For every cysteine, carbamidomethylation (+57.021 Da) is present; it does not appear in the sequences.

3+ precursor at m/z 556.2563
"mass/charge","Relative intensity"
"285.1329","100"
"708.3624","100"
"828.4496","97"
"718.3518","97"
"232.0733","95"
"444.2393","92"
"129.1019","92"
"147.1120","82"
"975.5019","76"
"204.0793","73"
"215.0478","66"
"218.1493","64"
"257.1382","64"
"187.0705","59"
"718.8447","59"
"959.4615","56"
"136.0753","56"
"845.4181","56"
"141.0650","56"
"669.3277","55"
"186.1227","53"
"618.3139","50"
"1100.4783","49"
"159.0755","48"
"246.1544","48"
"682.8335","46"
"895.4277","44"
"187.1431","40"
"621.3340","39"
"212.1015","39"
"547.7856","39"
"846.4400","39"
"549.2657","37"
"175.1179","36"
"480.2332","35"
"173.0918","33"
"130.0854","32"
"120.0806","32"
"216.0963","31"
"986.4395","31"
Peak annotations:
175.1179	y1 +R
246.1544	y2 +A
621.3340	y5 +FVE
708.3624	y6 +S
845.4181	y7 +H
959.4615	y8 +N
480.2332	y8++
618.3139	y10++ +YL
682.8335	y11++ +E
718.3518	y12++ +A
232.0733	b2 +AC
204.0793	a2
120.0806	immonium F
136.0753	immonium Y
Assignment: ACAEYLNHSFVEAR
Confidence: 90%
PTMs: only the fixed ones
Precursor error: -5.9 ppm
Share of listed intensity explained: 36%
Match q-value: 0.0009
Protein match: Integrator complex subunit 1 RPB2-binding domain-containing protein (ints-1, O01483)
Organism: Caenorhabditis elegans
Order not fixed by the main ion series: A1-C2, Y5-L6, F10-E12

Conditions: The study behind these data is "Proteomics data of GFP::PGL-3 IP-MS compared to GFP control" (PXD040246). The sample is from Caenorhabditis elegans. Sample conditions: material: embryos; treatment: heat stress (26 °C); extract: GFP-Trap immunoprecipitation. Enzyme used for proteolysis: trypsin. Which instrument and fragmentation? Orbitrap Exploris 480 and HCD.